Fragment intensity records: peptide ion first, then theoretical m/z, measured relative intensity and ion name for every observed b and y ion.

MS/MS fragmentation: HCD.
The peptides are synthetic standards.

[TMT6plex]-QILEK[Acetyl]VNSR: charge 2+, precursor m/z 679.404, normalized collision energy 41
358.23[999] = b1
713.44[460] = b4
471.31[420] = b2
175.12[390] = y1
584.40[310] = b3
645.37[300] = y5
883.55[250] = b5
887.49[220] = y7
1000.58[220] = y8
262.15[150] = y2
475.26[120] = y4
376.19[110] = y3
774.41[110] = y6
982.61[50] = b6

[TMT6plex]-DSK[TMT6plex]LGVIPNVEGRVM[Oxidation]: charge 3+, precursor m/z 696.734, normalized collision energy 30
586.38[999] = b7++
529.83[768] = b6++
480.30[230] = b5++
917.45[230] = y8
459.23[115] = y8++
478.24[115] = y4
345.20[77] = b1
395.25[77] = b3++
451.79[77] = b4++
691.92[77] = b9++
805.98[77] = b11++
166.05[38] = y1
607.29[38] = y5
741.46[38] = b10++
1058.66[38] = b6
1171.75[38] = b7

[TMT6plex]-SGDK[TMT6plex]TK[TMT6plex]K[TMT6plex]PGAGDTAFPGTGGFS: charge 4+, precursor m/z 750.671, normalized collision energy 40
687.08[999] = b12+++
744.44[879] = b14+++
720.76[559] = b13+++
793.47[400] = b15+++
253.12[380] = y2
489.25[380] = b3
1030.12[150] = b12++
622.28[130] = y7
554.70[100] = b7+++
831.54[100] = b7++
1116.16[100] = b14++
106.05[60] = y1
844.82[60] = b17+++
1080.64[60] = b13++
317.20[50] = b1
629.73[40] = b10+++
652.91[40] = b6++
606.05[30] = b9+++
648.74[30] = b11+++
944.10[30] = b10++
1189.70[30] = b15++
367.16[20] = y4
423.76[20] = b4++
825.82[20] = b16+++
908.58[20] = b9++
374.22[10] = b2
468.21[10] = y5
846.51[10] = b4
916.52[10] = b20+++
972.61[10] = b11++

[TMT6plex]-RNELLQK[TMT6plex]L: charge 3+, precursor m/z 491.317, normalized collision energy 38
315.18[999] = b3++
489.36[699] = y2
617.42[609] = y3
371.72[350] = b4++
132.10[300] = y1
730.50[270] = y4
428.27[250] = b5++
250.66[120] = b2++
742.44[120] = b4
629.36[110] = b3
855.52[100] = b5
386.27[90] = b1
843.59[90] = y5
983.58[90] = b6
193.64[80] = b1++
500.31[30] = b2
972.63[20] = y6

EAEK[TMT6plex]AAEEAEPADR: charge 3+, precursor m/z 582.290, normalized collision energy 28
458.24[999] = y4
916.40[749] = y8
658.32[589] = y6
787.36[529] = y7
587.28[390] = y5
201.09[360] = b2
415.23[320] = b6++
379.72[290] = b5++
987.44[260] = y9
479.76[240] = b7++
544.28[200] = b8++
708.37[200] = y11++
579.80[190] = b9++
758.42[180] = b5
229.62[150] = y4++
344.20[150] = b4++
175.12[140] = y1
330.13[140] = b3
829.46[140] = b6
772.89[130] = y12++
687.39[90] = b4
644.32[80] = b10++
1058.47[80] = y10
958.50[40] = b7
361.18[30] = y3
458.70[30] = y8++
290.15[20] = y2
394.18[20] = y7++
1087.55[10] = b8

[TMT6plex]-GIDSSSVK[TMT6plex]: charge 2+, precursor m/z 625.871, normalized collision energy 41
515.30[999] = b3
376.28[709] = y1
736.44[420] = y5
287.19[380] = b1
776.40[310] = b6
851.47[250] = y6
562.38[130] = y3
400.28[100] = b2
602.33[90] = b4
475.34[80] = y2

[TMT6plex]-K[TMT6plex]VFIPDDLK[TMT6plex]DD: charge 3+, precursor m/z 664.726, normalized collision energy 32
417.29[999] = b3++
473.83[909] = b4++
1046.52[450] = y7
637.38[250] = b7++
523.76[210] = y7++
579.87[180] = b6++
719.41[180] = y4
343.75[160] = b2++
834.44[120] = y5
946.65[110] = b4
833.56[90] = b3
606.33[80] = y3
294.22[70] = b1++
949.47[50] = y6
686.50[40] = b2
587.43[30] = b1
1159.60[30] = y8
693.92[20] = b8++
1306.67[20] = y9
522.35[10] = b5++

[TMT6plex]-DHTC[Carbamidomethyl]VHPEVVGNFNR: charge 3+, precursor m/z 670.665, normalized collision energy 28
1031.53[999] = y9
490.23[739] = b6++
842.40[521] = b5
516.27[434] = y9++
979.46[304] = b6
607.29[217] = y5
706.36[217] = y6
805.43[217] = y7
372.17[174] = b4++
603.28[174] = b8++
421.71[130] = b5++
584.80[130] = y10++
652.82[130] = b9++
743.33[130] = b4
934.47[130] = y8
345.20[87] = b1
702.35[87] = b10++
175.12[43] = y1
833.40[43] = y14++
918.44[43] = b14++
1168.59[43] = y10

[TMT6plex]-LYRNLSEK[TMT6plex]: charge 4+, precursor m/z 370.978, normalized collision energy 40
376.28[999] = y1
388.73[519] = b4++
331.71[500] = b3++
505.32[370] = y2
506.32[250] = b2
592.35[70] = y3
380.22[60] = y7+++
353.22[40] = y4++
445.28[30] = b5++
488.79[30] = b6++
343.25[20] = b1
662.42[20] = b3
253.16[10] = y2++

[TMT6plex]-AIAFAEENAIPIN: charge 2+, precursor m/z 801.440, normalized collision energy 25
343.20[999] = y3
1259.68[440] = b10
1146.60[170] = b9
832.48[50] = b6
246.14[40] = y2
703.43[40] = b5
961.52[40] = b7
632.40[30] = b4
1075.56[30] = b8
456.28[20] = y4
485.33[20] = b3
133.06[10] = y1
414.29[10] = b2

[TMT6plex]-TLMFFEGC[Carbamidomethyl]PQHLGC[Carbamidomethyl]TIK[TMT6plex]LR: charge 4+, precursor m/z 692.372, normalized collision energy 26
776.45[999] = y11++
722.41[411] = b4
517.97[353] = y11+++
663.90[353] = y9++
869.48[235] = b5
884.98[235] = y13++
575.34[206] = b3
595.37[176] = y8++
1055.54[176] = b7
538.83[147] = y7++
998.52[147] = b6
1215.57[147] = b8
590.32[118] = y13+++
949.50[118] = y14++
571.31[88] = y12+++
727.93[88] = y10++
856.47[88] = y12++
175.12[59] = y1
442.93[59] = y9+++
444.30[59] = b2
510.32[59] = y6++
633.34[59] = y14+++
1023.03[59] = y15++
1076.64[59] = y7
682.36[29] = y15+++

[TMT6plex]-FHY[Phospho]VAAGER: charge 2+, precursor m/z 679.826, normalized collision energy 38
175.12[999] = y1
377.24[300] = b1
982.41[270] = y8
514.30[250] = b2
464.22[220] = b5++
361.18[200] = y3
491.71[190] = y8++
757.33[160] = b3
856.40[160] = b4
432.22[150] = y4
927.43[150] = b5
428.70[140] = b4++
845.36[140] = y7
998.47[130] = b6
503.26[110] = y5
602.33[90] = y6

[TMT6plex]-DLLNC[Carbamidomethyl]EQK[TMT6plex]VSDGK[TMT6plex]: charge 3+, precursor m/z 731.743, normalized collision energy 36
433.30[999] = y2
880.97[785] = b11++
635.36[500] = y4
345.20[428] = b1
730.40[428] = b8++
376.28[357] = y1
458.28[285] = b2
571.37[285] = b3
734.42[285] = y5
811.93[285] = y10++
610.37[214] = y7++
779.94[214] = b9++
868.47[214] = y11++
925.02[214] = y12++
974.48[214] = b6
546.34[143] = y6++
685.41[143] = b4
754.91[143] = y9++
1102.54[143] = b7
548.32[71] = y3
823.45[71] = b10++
845.44[71] = b5